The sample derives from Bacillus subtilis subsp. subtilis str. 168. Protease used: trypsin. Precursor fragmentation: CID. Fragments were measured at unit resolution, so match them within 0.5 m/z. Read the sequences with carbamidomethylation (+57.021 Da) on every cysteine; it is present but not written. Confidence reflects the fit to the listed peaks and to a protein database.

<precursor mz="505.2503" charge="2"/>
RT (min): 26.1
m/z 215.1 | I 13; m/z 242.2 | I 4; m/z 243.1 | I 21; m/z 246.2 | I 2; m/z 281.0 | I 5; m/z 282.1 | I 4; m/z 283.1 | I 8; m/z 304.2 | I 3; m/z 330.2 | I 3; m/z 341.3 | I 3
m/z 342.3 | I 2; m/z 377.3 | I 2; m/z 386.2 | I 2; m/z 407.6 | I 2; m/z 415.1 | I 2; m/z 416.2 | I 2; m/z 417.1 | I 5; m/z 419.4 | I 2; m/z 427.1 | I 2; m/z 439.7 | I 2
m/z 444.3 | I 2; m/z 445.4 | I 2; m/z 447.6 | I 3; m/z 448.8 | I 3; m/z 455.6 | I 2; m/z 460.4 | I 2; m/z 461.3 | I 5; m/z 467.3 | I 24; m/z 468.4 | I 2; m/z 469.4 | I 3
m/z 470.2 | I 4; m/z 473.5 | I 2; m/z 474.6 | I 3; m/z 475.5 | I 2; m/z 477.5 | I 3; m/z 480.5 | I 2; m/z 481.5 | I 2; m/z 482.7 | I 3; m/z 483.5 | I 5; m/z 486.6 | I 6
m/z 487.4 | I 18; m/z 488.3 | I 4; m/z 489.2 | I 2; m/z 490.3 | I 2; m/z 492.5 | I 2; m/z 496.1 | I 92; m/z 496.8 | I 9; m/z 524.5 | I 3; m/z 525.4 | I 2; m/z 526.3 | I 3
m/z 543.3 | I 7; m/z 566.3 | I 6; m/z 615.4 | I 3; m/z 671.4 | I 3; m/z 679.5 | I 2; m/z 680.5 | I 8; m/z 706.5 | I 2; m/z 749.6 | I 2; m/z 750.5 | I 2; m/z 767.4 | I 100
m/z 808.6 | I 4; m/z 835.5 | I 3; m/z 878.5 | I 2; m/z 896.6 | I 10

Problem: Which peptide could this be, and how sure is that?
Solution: IESNVYER
ID confidence: high, 99%
Other contenders: none

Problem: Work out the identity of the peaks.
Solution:
a2 215.1
b2 243.1
y2 304.2
b3 330.2
y3 467.3
y3 13C 468.4
precursor-H2O 2+ 496.1
b5-NH3 526.3
b5 543.3
y4 566.3
y5 680.5
y6 767.4
b7 835.5
y7-H2O 878.5
y7 896.6

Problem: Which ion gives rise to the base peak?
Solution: The signal at m/z 767.4 corresponds to y6, namely the last 6 residues (SNVYER), charge 1+.

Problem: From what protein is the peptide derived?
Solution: Nitrogen regulatory PII-like protein (nrgB, Q07428), residues 55 to 62.

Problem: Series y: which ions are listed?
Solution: y2, y3, y4, y5, y6 and y7.

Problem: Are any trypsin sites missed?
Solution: Missed cleavages: none.